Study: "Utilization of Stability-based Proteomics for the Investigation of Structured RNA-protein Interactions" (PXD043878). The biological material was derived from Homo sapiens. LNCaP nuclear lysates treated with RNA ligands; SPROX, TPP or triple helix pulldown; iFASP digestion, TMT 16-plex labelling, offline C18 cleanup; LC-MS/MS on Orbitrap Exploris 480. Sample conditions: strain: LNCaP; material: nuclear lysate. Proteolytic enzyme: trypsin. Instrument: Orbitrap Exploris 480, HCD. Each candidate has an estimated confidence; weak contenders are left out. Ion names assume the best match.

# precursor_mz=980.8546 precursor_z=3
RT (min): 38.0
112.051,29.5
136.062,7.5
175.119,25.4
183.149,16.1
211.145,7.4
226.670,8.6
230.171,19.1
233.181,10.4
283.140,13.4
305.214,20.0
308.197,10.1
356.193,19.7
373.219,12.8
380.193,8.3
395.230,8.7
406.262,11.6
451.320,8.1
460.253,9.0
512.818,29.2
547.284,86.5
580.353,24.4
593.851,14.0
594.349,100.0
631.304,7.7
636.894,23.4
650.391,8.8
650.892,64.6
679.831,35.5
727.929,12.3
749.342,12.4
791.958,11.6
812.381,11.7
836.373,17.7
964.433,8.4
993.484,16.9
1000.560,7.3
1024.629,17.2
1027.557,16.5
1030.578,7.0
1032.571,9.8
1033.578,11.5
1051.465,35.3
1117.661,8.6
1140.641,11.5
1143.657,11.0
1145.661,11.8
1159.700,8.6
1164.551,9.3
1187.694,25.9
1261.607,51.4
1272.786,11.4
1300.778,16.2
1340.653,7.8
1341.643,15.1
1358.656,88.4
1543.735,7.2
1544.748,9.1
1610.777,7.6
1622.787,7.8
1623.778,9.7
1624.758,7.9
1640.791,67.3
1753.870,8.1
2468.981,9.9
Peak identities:
175.119: y1+ +R
373.219: y3+ +PT
460.253: y4+ +S
547.284: y5+ +S
749.342: y7+ +SD
836.373: y8+ +S
964.433: y9+ +Q
1051.465: y10+ +S
1164.551: y11+ +L
1261.607: y12+ +P
631.304: y12++
1358.656: y13+ +P
679.831: y13++
1543.735: y15+ +GQ
1640.791: y16+ +P
1753.870: y17+ +I
406.262: b1+ +(tmtpro)-T
1024.629: b4+ +GK(tmtpro)E
512.818: b4++
1187.694: b5+ +Y
594.349: b5++
1300.778: b6+ +I
650.892: b6++
727.929: b8++ +PG
791.958: b9++ +Q
356.193: y3-NH3+
1340.653: y13-H2O+
1622.787: y16-H2O+
812.381: y16-NH3++
1159.700: a5+
1272.786: a6+
183.149: IP-CO internal
211.145: IP internal
283.140: PGQ internal
308.197: PPL internal
380.193: PGQP internal
395.230: PPLS internal
305.214: cleaved tag
1544.748: y15+ iso1
1623.778: y16-H2O+ iso1
Likeliest peptide: (tmtpro)-TGK(tmtpro)EYIPGQPPLSQSSDSSPTR
Match confidence: confident, 99%
Runners-up: none found
PTMs: a TMTpro tag on the N-terminus and a TMTpro tag on K3; Calculated monoisotopic mass: 2939.5486 Da; Matched intensity: 75%; Cleavages seen: 17 of 21; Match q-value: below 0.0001; Protein match: Bifunctional glutamate/proline--tRNA ligase (EPRS1, P07814); Measured neutral mass: 2939.542 Da